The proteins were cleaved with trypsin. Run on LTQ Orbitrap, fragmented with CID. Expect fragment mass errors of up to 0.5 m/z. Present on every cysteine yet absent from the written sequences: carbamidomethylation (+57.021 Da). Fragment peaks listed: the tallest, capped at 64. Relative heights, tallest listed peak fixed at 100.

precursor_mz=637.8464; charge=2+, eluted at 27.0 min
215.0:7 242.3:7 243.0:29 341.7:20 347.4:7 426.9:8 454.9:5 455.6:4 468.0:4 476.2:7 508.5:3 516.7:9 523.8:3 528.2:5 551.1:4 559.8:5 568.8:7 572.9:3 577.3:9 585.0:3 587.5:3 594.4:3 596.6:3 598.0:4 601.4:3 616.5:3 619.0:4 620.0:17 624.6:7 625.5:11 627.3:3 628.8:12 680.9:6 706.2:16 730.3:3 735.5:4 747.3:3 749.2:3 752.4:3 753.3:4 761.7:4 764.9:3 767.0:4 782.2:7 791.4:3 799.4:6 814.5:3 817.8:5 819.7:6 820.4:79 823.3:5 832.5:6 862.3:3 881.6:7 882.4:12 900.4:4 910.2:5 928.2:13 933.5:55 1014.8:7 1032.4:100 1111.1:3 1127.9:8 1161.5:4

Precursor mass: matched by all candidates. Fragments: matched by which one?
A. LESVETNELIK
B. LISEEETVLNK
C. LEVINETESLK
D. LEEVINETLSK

Option C. The matched b and y ions number 5 for A, 3 for B, 13 for C and 7 for D.

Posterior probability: 99%
Identified fragments:
215.0 → a2
243.0 → b2
476.2 → y4
516.7 → y9²⁺
577.3 → y5
628.8 → precursor-H2O²⁺
706.2 → y6
799.4 → b7
820.4 → y7
928.2 → b8
933.5 → y8
1032.4 → y9
1161.5 → y10